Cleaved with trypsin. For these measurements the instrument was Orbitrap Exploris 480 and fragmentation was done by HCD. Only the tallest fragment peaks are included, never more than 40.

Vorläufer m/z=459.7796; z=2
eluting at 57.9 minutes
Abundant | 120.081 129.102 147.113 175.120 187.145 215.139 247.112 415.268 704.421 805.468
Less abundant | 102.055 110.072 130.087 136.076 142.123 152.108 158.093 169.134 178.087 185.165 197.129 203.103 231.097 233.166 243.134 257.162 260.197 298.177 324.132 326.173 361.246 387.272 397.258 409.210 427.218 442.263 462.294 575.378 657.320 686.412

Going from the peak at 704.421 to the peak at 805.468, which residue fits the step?
The separation is 101.047, consistent with threonine (T) at residue mass 101.048.

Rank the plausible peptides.
LTELTTLK (very high)

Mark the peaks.
147.11 [y1]; 260.20 [y2]; 361.25 [y3]; 462.29 [y4]; 575.38 [y5]; 704.42 [y6]; 805.47 [y7]; 215.14 [b2]; 129.10 [y1-H2O]; 130.09 [y1-NH3]; 686.41 [y6-H2O]; 197.13 [b2-H2O]; 326.17 [b3-H2O]; 187.15 [a2]; 102.06 [immonium E]